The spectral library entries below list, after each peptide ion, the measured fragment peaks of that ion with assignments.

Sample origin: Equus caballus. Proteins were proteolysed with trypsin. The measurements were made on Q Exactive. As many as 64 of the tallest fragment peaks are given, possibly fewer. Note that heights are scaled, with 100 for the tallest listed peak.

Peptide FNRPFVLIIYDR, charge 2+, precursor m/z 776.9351
- 175.119; 100 y1
- 1135.650; 59 y9
- 418.219; 41 b3
- 1379.753; 33 b11 M+1
- 1378.751; 28 b11
- 120.081; 23 imm. F
- 159.091; 18
- 112.087; 17 imm. R-NH3
- 702.402; 17
- 173.055; 15
- 190.082; 14
- 185.165; 13 internal VL-CO
- 768.427; 13 precursor-NH3^2+
- 436.182; 11 y3-NH3
- 874.492; 11 b7
- 136.076; 11 imm. Y
- 792.462; 11 y6
- 401.192; 10 b3-NH3
- 213.160; 10 internal VL
- 987.574; 9 b8
- 1100.662; 9 b9
- 390.224; 9 a3
- 158.092; 9 y1-NH3
- 273.119; 8 y2-NH3
- 646.878; 7
- 130.065; 7
- 262.118; 7 b2
- 679.379; 6 y5
- 133.061; 4
- 157.108; 4 y1-H2O
- 437.750; 4 b7^2+
- 254.124; 4
- 116.071; 4
- 388.160; 4
- 290.145; 3 y2
- 494.292; 3 b8^2+
- 891.531; 3 y7
- 566.294; 3 y4
- 638.368; 3 y10-NH3^2+ M+1
- 453.210; 3 y3
- 306.159; 3
- 244.108; 3 b2-H2O
- 520.215; 3
- 747.411; 3
- 344.197; 3 internal PFV
- 637.863; 3 y10-NH3^2+
- 887.332; 3
- 351.704; 3
- 457.279; 3 internal PFVL
- 245.128; 3 internal PF
- 1000.417; 3
- 115.087; 3
- 756.428; 3
- 227.174; 3 internal LI
- 761.406; 3 b6
- 249.159; 3
- 376.160; 3
- 1274.719; 2 y10-NH3
- 1396.760; 2
- 767.929; 2 precursor-H2O^2+
- 568.832; 2
- 1019.422; 2
- 245.092; 2 b2-NH3
- 1008.503; 2
Assignment confidence: 99%

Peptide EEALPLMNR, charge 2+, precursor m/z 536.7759
- 630.337; 100 y5
- 299.061; 60
- 312.118; 19 b3-H2O
- 259.092; 18 b2
- 330.128; 16 b3
- 315.672; 16 y5^2+
- 167.055; 15
- 814.459; 14 y7
- 231.097; 12 a2
- 415.036; 12
- 241.081; 10 b2-H2O
- 359.027; 8
- 420.200; 8 y3
- 175.118; 7 y1
- 239.094; 7
- 281.049; 7
- 284.123; 6
- 344.975; 6
- 743.421; 5 y6
- 533.285; 5 y4
- 211.143; 5 internal LP
- 149.045; 5
- 223.062; 3
- 239.971; 3
- 221.961; 3
- 397.206; 3
- 503.106; 2
- 289.160; 2 y2
- 195.076; 2
- 613.314; 2 y5-NH3
- 183.148; 2 internal LP-CO
- 213.086; 2
- 157.133; 2
- 102.055; 2 a1
- 272.135; 1 y2-NH3
- 1061.260; 1
- 834.569; 1
- 377.913; 1
- 141.786; 1
- 314.171; 1 internal EAL
- 193.097; 1
- 269.135; 1
- 935.190; 1
- 848.138; 1
- 398.441; 1
- 917.642; 1
- 508.540; 1
- 168.054; 1
- 221.083; 1
- 184.528; 1
- 112.765; 1
Assignment confidence: 99%